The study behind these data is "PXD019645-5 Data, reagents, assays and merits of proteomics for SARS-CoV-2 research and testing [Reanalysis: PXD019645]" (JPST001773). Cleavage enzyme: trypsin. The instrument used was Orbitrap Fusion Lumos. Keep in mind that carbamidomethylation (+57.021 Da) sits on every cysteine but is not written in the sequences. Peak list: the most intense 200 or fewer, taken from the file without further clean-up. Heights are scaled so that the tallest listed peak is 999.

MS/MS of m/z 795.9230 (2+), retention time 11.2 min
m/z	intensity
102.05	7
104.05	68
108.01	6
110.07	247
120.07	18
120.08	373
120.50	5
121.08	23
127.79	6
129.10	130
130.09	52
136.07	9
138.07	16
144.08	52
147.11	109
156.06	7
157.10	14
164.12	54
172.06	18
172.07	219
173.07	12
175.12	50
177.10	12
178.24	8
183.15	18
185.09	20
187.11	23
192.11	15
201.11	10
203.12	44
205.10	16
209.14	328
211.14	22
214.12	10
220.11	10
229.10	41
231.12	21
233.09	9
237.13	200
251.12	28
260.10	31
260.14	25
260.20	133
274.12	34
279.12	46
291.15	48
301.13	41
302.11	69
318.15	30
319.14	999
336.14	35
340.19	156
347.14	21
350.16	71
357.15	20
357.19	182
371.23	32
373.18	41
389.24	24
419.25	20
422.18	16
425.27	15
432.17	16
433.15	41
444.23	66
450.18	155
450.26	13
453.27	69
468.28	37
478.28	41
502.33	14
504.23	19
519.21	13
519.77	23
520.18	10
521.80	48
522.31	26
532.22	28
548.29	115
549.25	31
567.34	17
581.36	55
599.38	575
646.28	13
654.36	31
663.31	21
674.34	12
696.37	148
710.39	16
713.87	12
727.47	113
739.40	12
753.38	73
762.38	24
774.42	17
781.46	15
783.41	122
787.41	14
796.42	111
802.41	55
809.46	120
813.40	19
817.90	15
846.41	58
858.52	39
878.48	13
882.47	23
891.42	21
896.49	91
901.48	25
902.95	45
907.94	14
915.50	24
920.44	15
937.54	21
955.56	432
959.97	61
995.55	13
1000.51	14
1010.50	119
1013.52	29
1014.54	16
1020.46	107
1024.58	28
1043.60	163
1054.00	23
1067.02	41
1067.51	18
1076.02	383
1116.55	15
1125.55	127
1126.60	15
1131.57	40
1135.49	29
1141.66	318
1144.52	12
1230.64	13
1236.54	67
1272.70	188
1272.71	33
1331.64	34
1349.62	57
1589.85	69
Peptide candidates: {"NGFMVSPMKPLEIK": "99%"}
PTMs: none
Chemical formula: C72H119N17O19S2
Error: +0.3 ppm
Share of listed intensity explained: 59%
Bonds covered: 12 of 13
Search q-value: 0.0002
Fragment annotation:
102.05 → immonium E
104.05 → immonium M
120.08 → immonium F
121.08 → immonium F isotope
129.10 → y1-18
130.09 → y1-17
144.08 → a2
147.11 → y1
157.10 → SP-28 internal
172.07 → b2
173.07 → b2 isotope
177.10 → GF-28 internal
183.15 → PL-28 internal
185.09 → SP internal
187.11 → VS internal
201.11 → PM-28 internal
203.12 → MV-28 internal
205.10 → GF internal
211.14 → PL internal
229.10 → PM internal
231.12 → MV internal
251.12 → FM-28 internal
260.14 → MK internal
260.20 → y2
279.12 → FM internal
291.15 → a3
301.13 → b3-18
302.11 → b3-17
318.15 → MVS internal
319.14 → b3
336.14 → GFM internal
340.19 → PLE internal
357.19 → PMK internal
371.23 → y3-18
389.24 → y3
422.18 → a4
432.17 → b4-18
433.15 → b4-17
444.23 → SPMK internal
450.18 → b4
453.27 → PLEI internal
468.28 → KPLE internal
478.28 → y8(2+)
502.33 → y4
521.80 → y9(2+)
532.22 → b5-17
549.25 → b5
581.36 → y5-18
599.38 → y5
696.37 → PMKPLE internal
710.39 → y12(2+)
727.47 → y6
787.41 → prec-17(2+)
858.52 → y7
955.56 → y8
1024.58 → y9-18
1141.66 → y10
1272.70 → y11
1331.64 → b12